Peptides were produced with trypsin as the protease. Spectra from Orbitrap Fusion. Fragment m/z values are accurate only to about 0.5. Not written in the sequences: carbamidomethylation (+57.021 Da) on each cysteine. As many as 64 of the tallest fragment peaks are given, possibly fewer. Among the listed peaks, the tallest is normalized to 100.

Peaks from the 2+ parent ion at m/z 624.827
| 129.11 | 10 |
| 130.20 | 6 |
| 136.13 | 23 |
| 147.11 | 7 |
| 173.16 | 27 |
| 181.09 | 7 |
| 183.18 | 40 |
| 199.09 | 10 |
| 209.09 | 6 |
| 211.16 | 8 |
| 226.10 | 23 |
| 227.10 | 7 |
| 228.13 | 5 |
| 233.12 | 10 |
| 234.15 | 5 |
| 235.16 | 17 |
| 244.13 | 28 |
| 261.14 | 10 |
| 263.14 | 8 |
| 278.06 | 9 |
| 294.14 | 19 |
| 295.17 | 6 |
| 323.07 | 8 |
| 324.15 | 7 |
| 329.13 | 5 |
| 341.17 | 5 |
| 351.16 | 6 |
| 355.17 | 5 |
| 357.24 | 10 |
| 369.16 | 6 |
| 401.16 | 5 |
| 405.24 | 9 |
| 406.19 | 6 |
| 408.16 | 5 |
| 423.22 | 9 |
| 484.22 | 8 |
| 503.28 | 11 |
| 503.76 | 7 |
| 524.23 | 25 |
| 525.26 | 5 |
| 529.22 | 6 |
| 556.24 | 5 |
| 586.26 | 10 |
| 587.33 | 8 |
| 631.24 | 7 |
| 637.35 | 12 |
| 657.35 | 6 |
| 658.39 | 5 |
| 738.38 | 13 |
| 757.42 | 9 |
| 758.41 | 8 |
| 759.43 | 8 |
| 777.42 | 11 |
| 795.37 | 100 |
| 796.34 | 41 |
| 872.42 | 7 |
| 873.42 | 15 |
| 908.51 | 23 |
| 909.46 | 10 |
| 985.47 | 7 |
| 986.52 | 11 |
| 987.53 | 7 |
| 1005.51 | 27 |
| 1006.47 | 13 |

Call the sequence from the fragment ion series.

The precursor at m/z 624.827, charge 2+, has a neutral mass of 1247.639 Da.

Beginning at water plus a proton (19.018), read the y ions from the C-terminus:
y1 147.11: +128.09 = K/Q
y2 294.14: +147.03 = F
y3 423.22: +129.08 = E
y4 524.23: +101.01 = T
y5 637.35: +113.12 = L/I
y6 738.38: +101.03 = T
y7 795.37: +56.99 = G
y8 908.51: +113.14 = L/I
y9 1005.51: +97.00 = P
Remaining mass between the last y ion and MH+: 243.14 = tentatively D + K/Q, or E + N, or G + W, or R + S, order unknown

b ladder from the N-terminus, baseline proton = 1.007:
b2 244.13: +243.12 = tentatively D + K/Q, or E + N, or G + W, or R + S, order unknown
b3 341.17: +97.04 = P

That gives [243.12]PLGTLTEF(K/Q); these steps do not settle the rest. Any L could be I.

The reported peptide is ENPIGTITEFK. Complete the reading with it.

EN weighs 243.086, for the gap of 243.12.
Whole peptide: calculated 1247.640 Da, measured 1247.639.

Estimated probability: 0.99
Annotation: y7 = 795.37, y7 isotope = 796.34, b2 = 244.13, y9 = 1005.51, y4 = 524.23, b2-H2O = 226.10, y8 = 908.51, y2 = 294.14, y9 isotope = 1006.47, y6 = 738.38, y5 = 637.35, y9++ = 503.28, y7-H2O = 777.42, y8 isotope = 909.46, y1-H2O = 129.11, y3 = 423.22, y3-H2O = 405.24, b3-H2O = 323.07, y1 = 147.11, y4 isotope = 525.26, b3 = 341.17